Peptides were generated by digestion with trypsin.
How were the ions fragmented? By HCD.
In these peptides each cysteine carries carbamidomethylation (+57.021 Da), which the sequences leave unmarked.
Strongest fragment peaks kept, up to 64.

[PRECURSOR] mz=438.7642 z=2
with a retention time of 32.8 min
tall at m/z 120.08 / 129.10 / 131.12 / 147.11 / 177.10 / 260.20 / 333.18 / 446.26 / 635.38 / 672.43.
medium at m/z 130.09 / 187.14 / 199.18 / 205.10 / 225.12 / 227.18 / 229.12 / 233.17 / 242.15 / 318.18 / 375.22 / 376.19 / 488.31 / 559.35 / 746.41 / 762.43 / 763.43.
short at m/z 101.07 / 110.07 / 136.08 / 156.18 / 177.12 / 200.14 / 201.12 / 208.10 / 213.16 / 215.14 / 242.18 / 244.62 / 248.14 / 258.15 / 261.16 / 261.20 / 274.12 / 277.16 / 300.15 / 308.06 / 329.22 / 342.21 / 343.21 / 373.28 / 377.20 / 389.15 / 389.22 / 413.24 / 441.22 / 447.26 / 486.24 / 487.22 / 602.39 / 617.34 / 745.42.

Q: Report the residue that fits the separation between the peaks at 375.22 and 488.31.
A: The gap amounts to 113.09; the matching residue is leucine or isoleucine (L/I) at residue mass 113.08.

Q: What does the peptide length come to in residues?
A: Residue count: 7.

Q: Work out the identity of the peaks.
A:
147.11  y1
260.20  y2
375.22  y3
488.31  y4
635.38  y5
763.43  y6
242.15  b2
389.22  b3
129.10  y1-H2O
130.09  y1-NH3
746.41  y6-NH3
225.12  b2-NH3
342.21  int LDL
376.19  int FLD
101.07  imm(Q)
120.08  imm(F)

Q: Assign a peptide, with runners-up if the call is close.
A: IQFLDLK
Confidence: 0.99

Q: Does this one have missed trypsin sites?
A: Zero.

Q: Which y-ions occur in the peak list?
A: y1, y2, y3, y4, y5 and y6.

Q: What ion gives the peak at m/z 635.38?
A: m/z 635.38 is assigned as y5, that is, the last 5 residues (FLDLK), charge 1+.

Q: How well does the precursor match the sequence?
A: Error in ppm: +2.5 (calculated m/z 438.7631).